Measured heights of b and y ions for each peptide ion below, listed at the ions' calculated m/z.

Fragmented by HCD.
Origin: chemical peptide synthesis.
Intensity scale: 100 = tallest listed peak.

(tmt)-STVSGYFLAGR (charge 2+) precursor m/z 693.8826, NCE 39
175.119 93 y1
232.140 22 y2
303.178 25 y3
317.202 61 b1
416.262 17 y4
418.250 60 b2
517.318 36 b3
563.330 14 y5
604.350 22 b4
661.372 71 b5
726.393 8 y6
783.415 20 y7
824.435 100 b6
870.447 37 y8
969.515 21 y9
971.504 69 b7
1070.563 29 y10
1084.588 18 b8
1155.625 9 b9
1212.646 15 b10

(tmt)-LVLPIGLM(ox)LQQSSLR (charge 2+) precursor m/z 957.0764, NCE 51
175.119 22 y1
288.203 6 y2
343.254 100 b1
375.235 5 y3
442.323 34 b2
462.267 2 y4
555.407 13 b3
822.565 2 b6
831.468 1 y7

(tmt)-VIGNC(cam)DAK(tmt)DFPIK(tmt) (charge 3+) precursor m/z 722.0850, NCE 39
293.710 1 y3++
329.239 100 b1
376.276 81 y1
442.323 37 b2
489.360 11 y2
499.344 13 b3
586.413 82 y3
603.387 6 y6++
613.387 11 b4
638.905 70 y7++
658.873 11 b8++
696.419 3 y8++
716.387 81 b9++
733.481 63 y4
773.418 4 b5
776.434 10 y9++
789.921 17 b10++
833.455 2 y10++
838.448 5 b11++
848.508 12 y5
861.966 16 y11++
888.445 33 b6
894.990 4 b12++
918.508 20 y12++
959.482 5 b7
1431.767 2 b9

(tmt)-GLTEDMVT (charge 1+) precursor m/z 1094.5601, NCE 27
287.192 3 b1
400.276 10 b2
501.323 10 b3
630.366 17 b4
745.393 85 b5
876.433 69 b6
975.502 100 b7

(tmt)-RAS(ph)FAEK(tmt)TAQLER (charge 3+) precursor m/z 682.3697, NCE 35
175.119 100 y1
193.639 2 b1++
304.162 6 y2
386.271 25 b1
417.246 5 y3
421.710 2 b5++
457.308 7 b2
537.827 21 y7++
545.304 5 y4
602.348 9 y8++
616.341 12 y5
637.867 9 y9++
711.401 24 y10++
717.389 9 y6
1274.727 2 y9

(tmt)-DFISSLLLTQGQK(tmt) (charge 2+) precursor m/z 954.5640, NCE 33
345.197 74 b1
376.276 73 y1
492.266 79 b2
504.334 19 y2
561.356 81 y3
605.350 90 b3
689.414 46 y4
692.382 35 b4
779.414 43 b5
790.462 100 y5
892.498 64 b6
903.546 73 y6
1005.582 78 b7
1016.630 52 y7
1118.666 43 b8
1129.714 17 y8
1216.746 21 y9
1219.714 15 b9
1303.778 43 y10
1347.772 8 b10
1404.794 4 b11
1416.862 11 y11
1532.852 5 b12
1563.931 7 y12

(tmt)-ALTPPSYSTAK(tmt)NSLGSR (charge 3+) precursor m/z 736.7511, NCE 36
175.119 11 y1
262.151 1 y2
301.207 29 b1
319.172 4 y3
414.291 34 b2
432.257 3 y4
495.798 2 y7++
515.339 62 b3
519.289 4 y5
531.317 3 y8++
581.841 3 y9++
625.357 5 y10++
633.331 5 y6
706.888 4 y11++
750.404 4 y12++
788.461 6 b11++
796.477 8 b6
798.931 20 y13++
845.482 4 b12++
847.457 100 y14++
888.998 6 b13++
897.981 19 y15++
945.540 4 b14++
954.523 9 y16++
959.540 3 b7
974.051 3 b15++
1017.567 10 b16++
1046.572 2 b8
1061.626 5 y8
1162.674 4 y9
1218.657 1 b10
1249.706 7 y10
1412.770 2 y11
1499.802 3 y12
1596.854 9 y13
1693.907 10 y14

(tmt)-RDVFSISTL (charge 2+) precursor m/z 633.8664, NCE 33
132.102 14 y1
233.150 58 y2
320.182 13 y3
374.221 11 b4++
386.271 4 b1
417.737 50 b5++
433.266 2 y4
474.279 49 b6++
501.298 21 b2
517.795 100 b7++
520.298 1 y5
568.319 71 b8++
600.367 5 b3
747.435 6 b4
766.435 1 y7
834.467 13 b5
947.551 21 b6
1034.583 15 b7
1135.631 3 b8